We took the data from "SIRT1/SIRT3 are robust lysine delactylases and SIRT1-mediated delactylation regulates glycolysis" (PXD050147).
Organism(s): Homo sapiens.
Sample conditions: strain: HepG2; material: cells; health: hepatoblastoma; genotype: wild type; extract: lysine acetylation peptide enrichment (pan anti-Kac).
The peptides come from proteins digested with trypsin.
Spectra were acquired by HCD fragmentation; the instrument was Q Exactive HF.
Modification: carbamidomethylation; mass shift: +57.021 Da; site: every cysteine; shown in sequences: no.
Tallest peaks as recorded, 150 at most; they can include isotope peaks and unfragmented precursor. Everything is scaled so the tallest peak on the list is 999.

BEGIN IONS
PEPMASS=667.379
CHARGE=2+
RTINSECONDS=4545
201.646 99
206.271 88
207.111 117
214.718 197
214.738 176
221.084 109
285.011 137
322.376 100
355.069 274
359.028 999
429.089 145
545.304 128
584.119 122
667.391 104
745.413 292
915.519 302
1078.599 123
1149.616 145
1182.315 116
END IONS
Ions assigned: 545.304 y4 | 745.413 y6 | 915.519 y7 | 1149.616 y9
Best match: IAAYK[Acetyl]SILQER (0.99)
Modified residues: acetylation on K5; Formula: C60H100N16O18; Monoisotopic mass: 1332.7402 Da; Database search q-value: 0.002; Protein match: X-ray repair cross-complementing protein 5 (XRCC5, P13010); Position in protein: 261-271; Taxon: Homo sapiens; Neutral mass: 1332.743 Da